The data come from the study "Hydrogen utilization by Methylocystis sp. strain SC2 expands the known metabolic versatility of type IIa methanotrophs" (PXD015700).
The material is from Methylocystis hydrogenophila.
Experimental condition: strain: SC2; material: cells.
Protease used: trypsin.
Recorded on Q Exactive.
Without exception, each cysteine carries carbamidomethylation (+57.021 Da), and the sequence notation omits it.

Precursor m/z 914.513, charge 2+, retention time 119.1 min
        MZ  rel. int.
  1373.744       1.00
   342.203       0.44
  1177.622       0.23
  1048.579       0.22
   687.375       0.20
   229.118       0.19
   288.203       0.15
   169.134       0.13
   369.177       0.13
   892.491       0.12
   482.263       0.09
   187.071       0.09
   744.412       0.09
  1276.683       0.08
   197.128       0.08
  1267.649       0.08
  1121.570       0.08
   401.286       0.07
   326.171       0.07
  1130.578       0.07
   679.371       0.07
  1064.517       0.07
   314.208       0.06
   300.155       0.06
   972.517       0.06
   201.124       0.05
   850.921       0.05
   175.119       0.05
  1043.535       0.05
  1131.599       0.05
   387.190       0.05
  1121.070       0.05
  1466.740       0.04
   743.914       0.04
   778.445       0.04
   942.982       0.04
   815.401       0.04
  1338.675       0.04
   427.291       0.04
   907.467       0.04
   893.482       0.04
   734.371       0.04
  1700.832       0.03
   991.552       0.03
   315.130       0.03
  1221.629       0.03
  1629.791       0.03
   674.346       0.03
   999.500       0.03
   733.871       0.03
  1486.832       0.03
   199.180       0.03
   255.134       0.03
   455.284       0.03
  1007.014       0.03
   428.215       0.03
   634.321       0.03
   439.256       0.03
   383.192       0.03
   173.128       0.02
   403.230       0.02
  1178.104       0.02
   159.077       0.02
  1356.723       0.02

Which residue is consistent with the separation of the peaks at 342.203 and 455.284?
Difference 113.081, in line with leucine or isoleucine (L/I) (residue mass 113.084).

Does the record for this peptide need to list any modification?
No, nothing to report.

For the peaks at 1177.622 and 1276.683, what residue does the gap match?
The gap equals 99.061 and corresponds to valine (V), which has a residue mass of 99.068.

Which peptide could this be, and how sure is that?
IDILPVEGVNVYDILR
Certainty: 99%

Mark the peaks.
175.119 [y1]; 288.203 [y2]; 401.286 [y3]; 679.371 [y5]; 778.445 [y6]; 892.491 [y7]; 991.552 [y8]; 1048.579 [y9]; 1177.622 [y10]; 1276.683 [y11]; 1373.744 [y12]; 687.375 [y12++]; 1486.832 [y13]; 743.914 [y13++]; 229.118 [b2]; 342.203 [b3]; 455.284 [b4]; 1356.723 [y12-NH3]; 201.124 [a2]; 314.208 [a3]; 427.291 [a4]; 159.077 [int EG-CO]; 169.134 [int PV-CO]; 187.071 [int EG]; 197.128 [int PV]; 326.171 [int PVE]; 383.192 [int PVEG]; 439.256 [int DILP]; 482.263 [int PVEGV]

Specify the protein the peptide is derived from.
Large ribosomal subunit protein uL4 (rplD, A0ABX6EKX9, Methylocystis rosea), residues 172 to 187.

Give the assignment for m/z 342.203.
At m/z 342.203 the ion is b3, which denotes the first 3 residues (IDI), charge 1+.

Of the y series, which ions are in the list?
y1, y2, y3, y5, y6, y7, y8, y9, y10, y11, y12 and y13.